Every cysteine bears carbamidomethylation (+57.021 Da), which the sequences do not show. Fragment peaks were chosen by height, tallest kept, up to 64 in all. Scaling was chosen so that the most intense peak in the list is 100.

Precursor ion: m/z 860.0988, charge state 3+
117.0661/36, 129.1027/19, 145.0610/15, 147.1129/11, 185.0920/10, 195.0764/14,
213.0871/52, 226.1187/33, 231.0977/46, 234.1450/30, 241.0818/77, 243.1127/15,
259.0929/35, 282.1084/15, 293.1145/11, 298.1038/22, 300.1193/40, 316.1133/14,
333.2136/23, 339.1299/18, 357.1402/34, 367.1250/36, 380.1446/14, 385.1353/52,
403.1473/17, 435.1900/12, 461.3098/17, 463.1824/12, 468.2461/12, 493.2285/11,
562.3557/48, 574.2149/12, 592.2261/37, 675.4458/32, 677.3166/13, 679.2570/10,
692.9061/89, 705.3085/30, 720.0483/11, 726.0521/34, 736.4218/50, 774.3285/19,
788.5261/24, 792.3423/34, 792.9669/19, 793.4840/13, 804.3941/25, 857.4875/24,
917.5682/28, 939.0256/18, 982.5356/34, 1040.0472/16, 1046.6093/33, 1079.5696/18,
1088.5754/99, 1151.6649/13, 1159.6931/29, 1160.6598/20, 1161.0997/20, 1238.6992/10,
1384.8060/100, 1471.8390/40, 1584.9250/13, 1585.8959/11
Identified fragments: {"int. GS-CO": 117.0661, "y1-H2O": 129.1027, "int. GS": 145.0610, "y1": 147.1129, "int. SP": 185.0920, "int. PD": 213.0871, "int. PQ": 226.1187, "a2": 231.0977, "y2": 234.1450, "b2-H2O": 241.0818, "b2": 259.0929, "int. SPD-H2O": 282.1084, "int. YE": 293.1145, "b3-H2O": 298.1038, "int. SPD": 300.1193, "b3": 316.1133, "y3": 333.2136, "int. GSPD": 357.1402, "int. SYE": 380.1446, "b4-H2O": 385.1353, "b4": 403.1473, "y4": 461.3098, "int. PDSY": 463.1824, "int. PQLE": 468.2461, "int. SYEL": 493.2285, "y5": 562.3557, "int. PDSYE": 592.2261, "y6": 675.4458, "y12++": 692.9061, "int. PDSYEL": 705.3085, "y13++": 736.4218, "y7": 788.5261, "y14++": 792.9669, "y15++": 857.4875, "y8": 917.5682, "y16++": 939.0256, "y17++": 982.5356, "y18++": 1040.0472, "y9": 1046.6093, "y19-H2O++": 1079.5696, "y19++": 1088.5754, "y10": 1159.6931, "y12": 1384.8060, "y13": 1471.8390, "y14": 1584.9250}
Candidate: EEGSPDSYELSPQLEELITKVSK
Certainty: 99%
Formula: C112H180N26O43 | Theoretical neutral mass: 2577.2698 Da | Cleavages seen: 20 of 22 | Observed mass: 2577.275 Da

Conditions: MS2 fragmentation method: HCD. The peptides are synthetic standards.